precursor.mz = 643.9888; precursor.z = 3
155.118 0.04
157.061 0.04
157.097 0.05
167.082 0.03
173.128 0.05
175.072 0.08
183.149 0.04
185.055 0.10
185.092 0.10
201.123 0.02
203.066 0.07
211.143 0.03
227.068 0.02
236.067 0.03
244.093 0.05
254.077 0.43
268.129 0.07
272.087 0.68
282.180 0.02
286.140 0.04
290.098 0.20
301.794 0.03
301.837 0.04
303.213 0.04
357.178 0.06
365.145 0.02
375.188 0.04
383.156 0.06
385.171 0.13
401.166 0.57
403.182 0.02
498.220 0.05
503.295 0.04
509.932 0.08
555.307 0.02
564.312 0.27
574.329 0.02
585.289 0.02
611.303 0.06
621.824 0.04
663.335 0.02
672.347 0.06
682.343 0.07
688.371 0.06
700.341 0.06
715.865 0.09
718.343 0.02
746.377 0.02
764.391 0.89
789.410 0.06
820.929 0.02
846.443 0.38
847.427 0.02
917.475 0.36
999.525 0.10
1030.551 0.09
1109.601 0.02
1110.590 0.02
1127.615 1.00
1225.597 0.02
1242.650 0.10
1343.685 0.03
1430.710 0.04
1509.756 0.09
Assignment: DSSLPSTDPLAGTNAAERK
Conf.: 99%
Theoretical neutral mass: 1928.9439 Da | Precursor mass error: +0.3 ppm | Backbone bonds with an ion: 15 of 18 | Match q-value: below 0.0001 | Source protein: Chalcone isomerase domain-containing protein (SMACR_03921, A0A8S8ZZH1) | Cleavage: one end was not made by the enzyme
What each peak is: 157.097 is PS-CO internal; 167.082 is PS-H2O internal; 173.128 is SL-CO internal; 175.072 is a(2); 183.149 is LP-CO internal; 185.055 is b(2)-H2O; 185.092 is PS internal; 201.123 is SL internal; 203.066 is b(2); 211.143 is LP internal; 268.129 is PST-H2O internal; 272.087 is b(3)-H2O; 282.180 is PLA internal; 286.140 is PST internal; 290.098 is b(3); 303.213 is y(2); 375.188 is a(4); 385.171 is b(4)-H2O; 401.166 is PSTD internal; 403.182 is b(4); 498.220 is PSTDP internal; 503.295 is y(4); 555.307 is y(11)-H2O²⁺; 564.312 is y(11)²⁺; 574.329 is y(5); 611.303 is PSTDPL internal; 621.824 is y(12)²⁺; 663.335 is y(13)-H2O²⁺; 672.347 is y(13)²⁺; 688.371 is y(6); 715.865 is y(14)²⁺; 764.391 is y(15)²⁺; 789.410 is y(7); 820.929 is y(16)²⁺; 846.443 is y(8); 917.475 is y(9); 1030.551 is y(10); 1109.601 is y(11)-H2O; 1110.590 is y(11)-NH3; 1127.615 is y(11); 1242.650 is y(12); 1343.685 is y(13); 1430.710 is y(14); 1509.756 is y(15)-H2O

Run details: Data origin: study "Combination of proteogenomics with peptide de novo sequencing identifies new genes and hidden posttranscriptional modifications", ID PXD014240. Species sampled: Sordaria macrospora. The sample: strain: R19027 (wild type); genotype: wild type; genome: PRJNA391581; material: mycelium; time: 7 days; medium: BMM liquid medium; method: trypsin digestion, pH 8. Digested with trypsin.